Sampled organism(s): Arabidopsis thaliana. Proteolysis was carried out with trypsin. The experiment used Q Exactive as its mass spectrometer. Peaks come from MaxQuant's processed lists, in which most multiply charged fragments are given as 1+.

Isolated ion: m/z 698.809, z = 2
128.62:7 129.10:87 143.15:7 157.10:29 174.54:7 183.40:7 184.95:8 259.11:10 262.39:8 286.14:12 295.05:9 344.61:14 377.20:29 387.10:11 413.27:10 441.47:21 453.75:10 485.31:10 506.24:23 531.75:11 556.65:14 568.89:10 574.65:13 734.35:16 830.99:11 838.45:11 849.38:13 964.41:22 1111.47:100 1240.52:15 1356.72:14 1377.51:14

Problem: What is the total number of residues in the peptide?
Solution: Length: 12 residues.

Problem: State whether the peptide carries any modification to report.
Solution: Nope.

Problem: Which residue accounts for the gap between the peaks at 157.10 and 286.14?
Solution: That is a gap of 129.04, so it matches glutamate (E) (residue mass 129.04).

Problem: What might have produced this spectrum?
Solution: GVEFDDDLETEK
Match probability: 99%
Next best: none in contention

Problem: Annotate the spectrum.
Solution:
129.10,a2
157.10,b2
286.14,b3
377.20,y3
506.24,y4
734.35,y6
849.38,y7
964.41,y8
1111.47,y9
1240.52,y10

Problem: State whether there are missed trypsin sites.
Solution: It has none.

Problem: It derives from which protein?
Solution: Protein PLASTID MOVEMENT IMPAIRED 1 (PMI1, Q9C8E6), residues 395 to 406; number of other genes with the same peptide: 2.